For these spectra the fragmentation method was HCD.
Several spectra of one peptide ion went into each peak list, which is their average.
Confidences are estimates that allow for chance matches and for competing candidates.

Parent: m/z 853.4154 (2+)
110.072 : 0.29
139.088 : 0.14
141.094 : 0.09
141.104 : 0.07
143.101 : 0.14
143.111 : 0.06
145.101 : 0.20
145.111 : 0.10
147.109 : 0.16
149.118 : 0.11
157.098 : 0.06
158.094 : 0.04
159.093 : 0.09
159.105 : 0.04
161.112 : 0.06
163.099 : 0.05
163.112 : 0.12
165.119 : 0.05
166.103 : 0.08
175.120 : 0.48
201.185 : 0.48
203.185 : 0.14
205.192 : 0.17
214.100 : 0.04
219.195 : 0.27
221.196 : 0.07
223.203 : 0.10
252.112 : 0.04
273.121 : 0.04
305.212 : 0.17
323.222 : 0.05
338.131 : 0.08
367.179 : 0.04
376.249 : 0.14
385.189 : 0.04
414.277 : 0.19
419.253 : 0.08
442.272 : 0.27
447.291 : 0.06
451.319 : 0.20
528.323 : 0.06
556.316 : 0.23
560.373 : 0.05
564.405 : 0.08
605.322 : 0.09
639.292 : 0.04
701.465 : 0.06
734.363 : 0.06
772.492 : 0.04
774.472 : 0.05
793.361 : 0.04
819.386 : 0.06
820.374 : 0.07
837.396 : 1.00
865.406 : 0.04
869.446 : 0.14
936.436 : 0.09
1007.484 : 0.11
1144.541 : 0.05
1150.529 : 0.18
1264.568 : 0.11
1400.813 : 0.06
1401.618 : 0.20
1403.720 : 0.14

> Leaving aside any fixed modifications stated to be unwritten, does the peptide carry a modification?
Yes, this peptide carries an iTRAQ 8-plex tag on the N-terminus.

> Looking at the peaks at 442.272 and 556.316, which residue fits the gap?
A difference of 114.044 is observed; it matches asparagine (N), residue mass 114.043.

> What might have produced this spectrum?
[iTRAQ8plex]-HNPTDPTWYDR
Chance of being right: 0.99
Alternatives: -

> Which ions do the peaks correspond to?
y6 = 837.396, y1 = 175.120, immonium H = 110.072, b1 = 442.272, b2 = 556.316, a1 = 414.277, y9 = 1150.529, intact tag = 305.212, b5 = 869.446, y10 = 1264.568, immonium W = 159.093, y6-NH3 = 820.374, a2 = 528.323, y6-H2O = 819.386, y1-NH3 = 158.094, internal PTW = 385.189, internal PTW-H2O = 367.179, y2-NH3 = 273.121, y4 = 639.292

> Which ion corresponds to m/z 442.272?
The signal at m/z 442.272 corresponds to b1, namely the first residue (H), charge 1+.

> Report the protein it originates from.
Transketolase 2 (tktB, P33570), residues 46 to 56.

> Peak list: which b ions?
b1, b2 and b5.

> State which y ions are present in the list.
y1, y4, y6, y9 and y10.